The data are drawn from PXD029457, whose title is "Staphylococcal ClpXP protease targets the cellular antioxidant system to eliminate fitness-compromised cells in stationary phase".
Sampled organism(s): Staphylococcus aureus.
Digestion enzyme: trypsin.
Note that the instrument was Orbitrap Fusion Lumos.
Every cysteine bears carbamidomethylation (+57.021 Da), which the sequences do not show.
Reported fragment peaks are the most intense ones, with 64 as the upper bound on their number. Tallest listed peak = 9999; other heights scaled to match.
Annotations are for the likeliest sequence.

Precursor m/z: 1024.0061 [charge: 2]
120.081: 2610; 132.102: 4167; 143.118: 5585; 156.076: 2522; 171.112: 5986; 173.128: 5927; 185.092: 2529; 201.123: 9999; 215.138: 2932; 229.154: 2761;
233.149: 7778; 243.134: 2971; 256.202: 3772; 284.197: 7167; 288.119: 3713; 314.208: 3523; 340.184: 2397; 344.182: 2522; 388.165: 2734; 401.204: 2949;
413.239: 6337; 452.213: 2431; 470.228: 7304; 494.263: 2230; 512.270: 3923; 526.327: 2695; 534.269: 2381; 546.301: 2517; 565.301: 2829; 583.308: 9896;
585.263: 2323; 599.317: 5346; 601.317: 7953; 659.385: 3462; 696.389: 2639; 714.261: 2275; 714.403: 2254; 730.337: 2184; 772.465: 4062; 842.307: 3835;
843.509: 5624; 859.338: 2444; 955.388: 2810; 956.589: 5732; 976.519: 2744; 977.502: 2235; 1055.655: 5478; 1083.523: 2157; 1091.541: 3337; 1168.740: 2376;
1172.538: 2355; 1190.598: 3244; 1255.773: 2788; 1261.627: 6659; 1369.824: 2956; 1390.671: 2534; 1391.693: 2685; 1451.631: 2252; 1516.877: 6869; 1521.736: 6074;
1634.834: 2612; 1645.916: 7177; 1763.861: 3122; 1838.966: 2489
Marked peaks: 132.102 y(1), 233.149 y(2), 201.123 b(2), 314.208 b(3), 601.317 b(6), 714.403 b(7), 215.138 y(2)-H2O, 344.182 y(3)-H2O, 512.270 b(5)-H2O, 583.308 b(6)-H2O, 696.389 b(7)-H2O, 173.128 a(2), 288.119 int SEA, 388.165 int ICN, 401.204 int LSEA
Candidate: SLLSEAICNLDNNQIETL (90%)
Elemental formula: C85H143N23O33S
Theoretical neutral mass: 2045.9939 Da
Error: +1.8 ppm
Matched intensity: 29%
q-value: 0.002
Neutral mass: 2045.998 Da
Stretches of unproven order: S1-L2, S4-A6, C8-E16